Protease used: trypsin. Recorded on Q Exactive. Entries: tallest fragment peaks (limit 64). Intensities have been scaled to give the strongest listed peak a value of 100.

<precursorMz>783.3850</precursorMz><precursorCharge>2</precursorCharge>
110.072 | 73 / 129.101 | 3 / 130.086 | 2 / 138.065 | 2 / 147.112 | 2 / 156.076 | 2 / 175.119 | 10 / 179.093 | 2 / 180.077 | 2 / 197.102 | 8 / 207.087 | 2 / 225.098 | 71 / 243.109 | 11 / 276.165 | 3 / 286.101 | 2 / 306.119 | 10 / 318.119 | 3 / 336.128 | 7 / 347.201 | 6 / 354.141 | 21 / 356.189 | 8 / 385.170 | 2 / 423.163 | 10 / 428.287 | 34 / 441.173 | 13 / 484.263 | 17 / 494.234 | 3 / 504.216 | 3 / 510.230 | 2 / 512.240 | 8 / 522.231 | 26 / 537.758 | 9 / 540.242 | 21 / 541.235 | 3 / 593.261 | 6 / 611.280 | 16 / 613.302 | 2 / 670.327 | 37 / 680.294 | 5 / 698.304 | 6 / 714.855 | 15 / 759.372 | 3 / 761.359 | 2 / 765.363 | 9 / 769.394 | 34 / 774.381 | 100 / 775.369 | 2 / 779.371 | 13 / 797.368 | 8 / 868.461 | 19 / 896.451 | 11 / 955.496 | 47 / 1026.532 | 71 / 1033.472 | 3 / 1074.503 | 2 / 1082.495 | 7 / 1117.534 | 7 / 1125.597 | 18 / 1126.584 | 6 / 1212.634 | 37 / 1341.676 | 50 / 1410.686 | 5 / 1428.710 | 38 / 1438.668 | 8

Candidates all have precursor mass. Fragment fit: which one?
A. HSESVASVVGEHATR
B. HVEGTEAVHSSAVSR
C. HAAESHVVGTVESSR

HSESVASVVGEHATR, choice A. Ion types: b and y; matched: 22 for A, 3 for B and 3 for C.

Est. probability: 0.99
Interpreted peaks: [(110.07, "immonium H"), (175.12, "y1"), (197.10, "a2"), (207.09, "b2-H2O"), (225.10, "b2"), (276.17, "y2"), (336.13, "b3-H2O"), (347.20, "y3"), (354.14, "b3"), (423.16, "b4-H2O"), (441.17, "b4"), (484.26, "y4"), (522.23, "b5-H2O"), (540.24, "b5"), (593.26, "b6-H2O"), (611.28, "b6"), (613.30, "y5"), (670.33, "y6"), (680.29, "b7-H2O"), (698.30, "b7"), (714.86, "y14²⁺"), (769.39, "y7"), (774.38, "parent-H2O²⁺"), (779.37, "b8-H2O"), (868.46, "y8"), (896.45, "b9"), (955.50, "y9"), (1026.53, "y10"), (1125.60, "y11"), (1212.63, "y12"), (1341.68, "y13"), (1410.69, "y14-H2O"), (1428.71, "y14")]